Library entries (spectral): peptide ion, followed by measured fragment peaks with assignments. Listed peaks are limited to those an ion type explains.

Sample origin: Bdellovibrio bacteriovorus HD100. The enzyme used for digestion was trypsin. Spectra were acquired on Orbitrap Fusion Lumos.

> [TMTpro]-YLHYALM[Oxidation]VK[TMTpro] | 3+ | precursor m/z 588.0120
110.07 41.6 imm. H
207.11 2.1 int. YA-28
235.11 2.7 int. YA
261.13 2.0 int. LM[Oxidation]
305.21 13.0 intact tag
359.71 100.0 b3^2+
440.28 7.7 a1
441.25 38.1 b4^2+
451.32 46.5 y1
468.28 27.9 b1
476.76 51.0 b5^2+
533.31 9.1 b6^2+
550.39 33.6 y2
553.37 6.1 a2
581.36 85.0 b2
606.82 5.0 b7^2+
633.43 23.9 y3-64
690.43 8.2 a3
697.42 11.3 y3
718.42 28.4 b3
746.51 14.5 y4-64
810.51 6.6 y4
817.55 11.5 y5-64
952.52 4.5 b5
980.61 4.4 y6-64
1065.61 3.0 b6
Confidence: 0.99

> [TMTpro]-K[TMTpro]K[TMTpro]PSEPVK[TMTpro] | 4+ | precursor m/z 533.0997
305.21 36.7 intact tag
324.22 9.9 y3^2+
369.26 9.7 b1^2+
390.61 15.5 b2^3+
451.32 84.6 y1
451.97 10.8 b4^3+
494.99 36.0 b5^3+
550.39 15.4 y2
647.44 100.0 y3
737.51 10.0 b1
741.98 20.3 b5^2+
758.47 9.3 y4-18
840.03 11.4 b7^2+
960.57 53.3 y6
Confidence: 0.99

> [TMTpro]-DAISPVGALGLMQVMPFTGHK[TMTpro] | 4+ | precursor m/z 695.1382
169.13 15.3 int. PV-28
197.13 5.4 int. PV
200.14 3.9 int. QV-28
228.13 8.1 int. QV
245.13 5.1 int. LM
254.15 28.4 int. PVG
260.11 18.5 int. MQ
294.69 5.2 y2^2+
299.17 4.7 int. GALG
305.21 6.2 intact tag
323.20 6.6 y3^2+
325.19 10.0 int. PVGA
341.18 9.5 int. SPVG
359.17 17.2 int. MQV
373.73 11.8 y4^2+
451.32 27.4 y1
491.28 28.0 b2
495.79 61.8 y6^2+
561.31 30.6 y7^2+
586.35 15.6 b3-18
604.36 61.5 b3
645.40 22.3 y3
666.36 14.2 y9-17^2+
673.38 61.1 b4-18
691.39 100.0 b4
740.39 10.5 y10^2+
740.89 11.1 y10^2+ 13C
746.45 19.2 y4
796.94 3.9 y11^2+
825.44 10.2 y12^2+
887.51 14.6 b6
893.52 7.4 y5
916.54 17.5 a7
944.53 16.8 b7
990.57 80.1 y6
1015.57 22.0 b8
1121.61 20.1 y7
1185.68 5.2 b10
1220.68 7.7 y8
Confidence: 0.99

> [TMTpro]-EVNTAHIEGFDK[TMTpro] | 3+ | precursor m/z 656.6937
110.07 59.0 imm. H
223.15 7.2 int. HI-28
251.15 5.9 int. HI
305.21 10.4 intact tag
434.26 13.0 b1
451.32 30.6 y1
478.76 55.3 b6^2+
533.33 12.4 b2
535.30 7.2 b7^2+
566.35 15.7 y2
575.31 6.2 y7^2+
599.82 12.0 b8^2+
628.33 7.2 b9^2+
647.37 14.8 b3
713.41 10.3 y3
720.42 5.2 a4
730.40 8.8 b4-18
748.41 24.1 b4
770.43 32.4 y4
791.46 12.4 a5
801.44 12.0 b5-18
819.45 100.0 b5
881.47 10.3 y5-18
899.48 43.7 y5
928.52 4.0 a6
956.51 9.3 b6
1012.56 19.5 y6
1149.62 6.6 y7
Confidence: 0.99